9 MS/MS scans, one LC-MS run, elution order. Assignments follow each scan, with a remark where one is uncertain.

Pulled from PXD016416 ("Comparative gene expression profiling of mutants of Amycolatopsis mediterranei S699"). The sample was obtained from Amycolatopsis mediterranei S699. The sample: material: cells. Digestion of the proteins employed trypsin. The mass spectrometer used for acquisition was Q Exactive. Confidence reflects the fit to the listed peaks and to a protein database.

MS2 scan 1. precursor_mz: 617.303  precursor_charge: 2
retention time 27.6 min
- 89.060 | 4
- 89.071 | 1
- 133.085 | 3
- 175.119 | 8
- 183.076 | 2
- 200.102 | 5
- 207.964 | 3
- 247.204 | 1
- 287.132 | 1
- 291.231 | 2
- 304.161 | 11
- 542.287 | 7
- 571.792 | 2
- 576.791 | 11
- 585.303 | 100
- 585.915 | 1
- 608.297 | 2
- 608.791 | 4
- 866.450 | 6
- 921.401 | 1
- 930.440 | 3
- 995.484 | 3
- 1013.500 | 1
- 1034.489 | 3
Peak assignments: 175.119 (y1); 304.161 (y2); 930.440 (b8); 287.132 (y2-NH3); 1013.500 (y9-CH4SO); 866.450 (b8-CH4SO); 995.484 (b9-CH4SO); 585.303 (precursor-CH4SO++); 608.297 (precursor-H2O++); 608.791 (precursor-NH3++)
Matches:
* RGQIQAM[+15.9949]EER: tentative

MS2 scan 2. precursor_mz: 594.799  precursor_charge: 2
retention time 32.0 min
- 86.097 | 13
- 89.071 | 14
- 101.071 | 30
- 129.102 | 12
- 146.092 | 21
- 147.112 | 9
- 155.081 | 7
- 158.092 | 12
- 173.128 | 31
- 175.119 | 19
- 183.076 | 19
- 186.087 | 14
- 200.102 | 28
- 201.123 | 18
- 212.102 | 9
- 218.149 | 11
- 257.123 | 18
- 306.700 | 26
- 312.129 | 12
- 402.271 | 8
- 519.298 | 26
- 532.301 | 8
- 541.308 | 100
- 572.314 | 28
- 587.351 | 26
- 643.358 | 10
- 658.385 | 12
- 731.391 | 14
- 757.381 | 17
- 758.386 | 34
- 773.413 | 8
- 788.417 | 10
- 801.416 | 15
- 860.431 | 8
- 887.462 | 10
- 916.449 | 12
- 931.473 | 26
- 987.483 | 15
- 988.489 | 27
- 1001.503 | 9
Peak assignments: 175.119 (y1); 587.351 (y5); 658.385 (y6); 773.413 (y7); 887.462 (y8); 158.092 (y1-NH3); 155.081 (b2-H2O); 86.097 (Imm-L/I)
Matches:
* ATENDAPTLTR: fairly confident
Modifications: none
Formula: C48H81N15O20
Intensity explained: 14%
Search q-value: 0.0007
Order taken from the database: A1-E3, P7-T10
Apparently also in the isolation window: SLADGTAPAASAR, 2+, precursor 594.30. Ions: 201.123 (b2); 572.314 (y6); 801.416 (y9); 916.449 (y10); 987.483 (y11)

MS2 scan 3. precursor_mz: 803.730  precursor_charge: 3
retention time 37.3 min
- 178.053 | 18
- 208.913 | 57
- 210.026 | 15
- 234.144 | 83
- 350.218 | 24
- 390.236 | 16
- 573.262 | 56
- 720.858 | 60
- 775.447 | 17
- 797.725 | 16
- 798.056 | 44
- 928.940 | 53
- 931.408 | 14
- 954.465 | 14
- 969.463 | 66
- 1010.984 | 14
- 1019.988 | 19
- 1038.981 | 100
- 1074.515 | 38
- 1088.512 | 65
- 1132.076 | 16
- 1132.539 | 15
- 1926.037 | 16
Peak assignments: 234.144 (y2); 390.236 (y4); 720.858 (y13++); 1019.988 (y19++); 573.262 (b5); 969.463 (b9); 928.940 (b17++); 1038.981 (b19++); 1088.512 (b20++); 1010.984 (y19-H2O++); 797.725 (precursor-H2O+++); 798.056 (precursor-NH3+++)
Matches:
* RVDSDLPADSSPRPDTFYGVSK: fairly confident
Modifications: none
Formula: C104H161N29O37
Intensity explained: 71%
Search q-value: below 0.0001
Order taken from the database: R1-D3, S4-D5, L6-D9, S10-F17, S21-K22

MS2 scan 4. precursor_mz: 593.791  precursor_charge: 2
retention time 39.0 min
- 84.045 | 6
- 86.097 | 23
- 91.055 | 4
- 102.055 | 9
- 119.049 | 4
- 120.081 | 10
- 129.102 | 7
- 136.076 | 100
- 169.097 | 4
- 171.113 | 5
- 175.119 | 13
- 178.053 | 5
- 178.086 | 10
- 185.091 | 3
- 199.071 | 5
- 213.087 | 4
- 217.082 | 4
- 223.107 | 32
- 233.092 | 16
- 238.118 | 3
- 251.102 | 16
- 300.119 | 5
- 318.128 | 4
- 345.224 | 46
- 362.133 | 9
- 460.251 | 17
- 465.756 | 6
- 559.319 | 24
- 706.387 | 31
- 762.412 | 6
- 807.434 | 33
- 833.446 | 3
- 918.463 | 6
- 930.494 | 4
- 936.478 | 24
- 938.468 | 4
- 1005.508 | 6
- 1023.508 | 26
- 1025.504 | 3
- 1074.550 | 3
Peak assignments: 175.119 (y1); 345.224 (y3); 460.251 (y4); 559.319 (y5); 706.387 (y6); 807.434 (y7); 936.478 (y8); 1023.508 (y9); 251.102 (b2); 918.463 (y8-H2O); 1005.508 (y9-H2O); 233.092 (b2-H2O); 362.133 (b3-H2O); 223.107 (a2); 171.113 (int(GI)); 199.071 (int(SE-H2O)); 217.082 (int(SE)); 300.119 (int(SET-H2O)); 318.128 (int(SET)); 84.045 (Imm-E-H2O); 86.097 (Imm-L/I); 102.055 (Imm-E); 120.081 (Imm-F); 136.076 (Imm-Y)
Matches:
* YSETFVDGIR: confident
Modifications: none
Formula: C53H79N13O18
Intensity explained: 86%
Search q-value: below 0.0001
Order taken from the database: G8-I9

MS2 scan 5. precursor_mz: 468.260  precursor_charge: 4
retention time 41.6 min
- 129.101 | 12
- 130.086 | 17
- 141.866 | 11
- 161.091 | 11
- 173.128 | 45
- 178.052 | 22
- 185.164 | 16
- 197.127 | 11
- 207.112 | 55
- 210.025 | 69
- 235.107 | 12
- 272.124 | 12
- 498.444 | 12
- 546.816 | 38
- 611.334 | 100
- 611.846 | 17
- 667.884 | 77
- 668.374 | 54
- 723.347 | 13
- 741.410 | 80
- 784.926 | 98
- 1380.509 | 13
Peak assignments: 546.816 (y9++); 611.334 (y10++); 741.410 (y12++); 784.926 (y13++); 173.128 (a2); 207.112 (int(SF-CO)); 235.107 (int(SF))
Matches:
* VTTSFIEERPHLLTAR: fairly confident
Modifications: none
Formula: C83H136N24O25
Intensity explained: 54%
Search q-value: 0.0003
Order taken from the database: V1-T3, F5-I6, E8-R16

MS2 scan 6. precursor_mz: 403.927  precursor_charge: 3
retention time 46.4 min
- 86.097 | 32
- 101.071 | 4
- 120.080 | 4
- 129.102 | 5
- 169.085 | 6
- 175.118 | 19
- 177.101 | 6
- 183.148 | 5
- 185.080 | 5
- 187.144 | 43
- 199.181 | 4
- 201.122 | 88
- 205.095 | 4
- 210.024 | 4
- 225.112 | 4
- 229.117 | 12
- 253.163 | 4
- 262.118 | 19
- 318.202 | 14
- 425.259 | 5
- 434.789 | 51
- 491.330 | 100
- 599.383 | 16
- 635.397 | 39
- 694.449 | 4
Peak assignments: 175.118 (y1); 599.383 (y5); 434.789 (y7++); 491.330 (y8++); 229.117 (b2); 201.122 (a2); 86.097 (Imm-L/I)
Matches:
* DLLLRPTLLR: fairly confident
Modifications: none
Formula: C55H100N16O14
Intensity explained: 64%
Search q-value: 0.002
Order taken from the database: D1-L2, L4-R5, P6-L9

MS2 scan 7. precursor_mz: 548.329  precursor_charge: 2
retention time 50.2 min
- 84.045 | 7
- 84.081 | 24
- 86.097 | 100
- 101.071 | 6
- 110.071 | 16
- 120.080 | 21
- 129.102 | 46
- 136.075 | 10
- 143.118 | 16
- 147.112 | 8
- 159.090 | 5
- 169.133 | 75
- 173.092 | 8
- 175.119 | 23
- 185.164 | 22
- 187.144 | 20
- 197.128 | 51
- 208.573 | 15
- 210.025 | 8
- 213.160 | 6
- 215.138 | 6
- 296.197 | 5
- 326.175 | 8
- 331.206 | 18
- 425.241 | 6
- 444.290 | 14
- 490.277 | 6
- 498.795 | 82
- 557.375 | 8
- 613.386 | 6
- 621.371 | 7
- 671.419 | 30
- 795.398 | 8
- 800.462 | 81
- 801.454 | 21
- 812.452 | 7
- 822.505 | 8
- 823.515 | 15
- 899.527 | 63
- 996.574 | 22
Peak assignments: 175.119 (y1); 331.206 (y3); 444.290 (y4); 557.375 (y5); 671.419 (y6); 800.462 (y7); 899.527 (y8); 996.574 (y9); 498.795 (y9++); 197.128 (b2); 296.197 (b3); 425.241 (b4); 490.277 (y9-NH3++); 169.133 (a2); 84.045 (Imm-E-H2O); 86.097 (Imm-L/I)
Matches:
* VPVENLIGVR: confident
Modifications: none
Formula: C49H86N14O14
Intensity explained: 65%
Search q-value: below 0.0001
Order taken from the database: G8-V9

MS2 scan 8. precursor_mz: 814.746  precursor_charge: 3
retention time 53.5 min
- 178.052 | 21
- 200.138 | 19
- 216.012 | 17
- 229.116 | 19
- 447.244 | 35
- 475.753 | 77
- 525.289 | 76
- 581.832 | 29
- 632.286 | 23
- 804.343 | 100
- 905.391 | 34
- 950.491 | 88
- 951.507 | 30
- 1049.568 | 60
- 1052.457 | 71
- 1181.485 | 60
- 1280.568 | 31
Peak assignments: 804.343 (y8); 905.391 (y9); 1052.457 (y10); 1280.568 (y12); 447.244 (b9++); 950.491 (b10); 475.753 (b10++); 1049.568 (b11); 525.289 (b11++); 581.832 (b12++); 229.116 (int(DL))
Matches:
* RGSDLPPAVGVLVEFTGDDAEAAR: fairly confident
Modifications: none
Formula: C105H168N30O37
Intensity explained: 78%
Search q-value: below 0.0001
Order taken from the database: R1-V9, V13-E14, G17-R24

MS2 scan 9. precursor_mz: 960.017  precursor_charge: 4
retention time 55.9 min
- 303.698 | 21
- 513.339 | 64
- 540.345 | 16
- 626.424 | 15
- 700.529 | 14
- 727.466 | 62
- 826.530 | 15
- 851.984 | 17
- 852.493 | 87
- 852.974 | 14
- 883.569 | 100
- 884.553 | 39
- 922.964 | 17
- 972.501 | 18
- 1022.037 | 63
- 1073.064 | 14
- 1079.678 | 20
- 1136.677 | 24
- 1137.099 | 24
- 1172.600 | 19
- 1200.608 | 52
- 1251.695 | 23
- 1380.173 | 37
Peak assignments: 513.339 (y5); 626.424 (y6); 727.466 (y7); 826.530 (y8); 883.569 (y9); 1079.678 (y11); 540.345 (y11++); 922.964 (b18++); 972.501 (b19++); 1022.037 (b20++); 1200.608 (b24++)
Matches:
* IETPKPSTPSAVADVVHDVVTQAGWDGPVGVTLPAVVK: fairly confident
Modifications: none
Formula: C173H278N44O54
Intensity explained: 57%
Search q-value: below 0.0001
Order taken from the database: I1-D18, T21-G24, W25-G27, P28-V29, P34-K38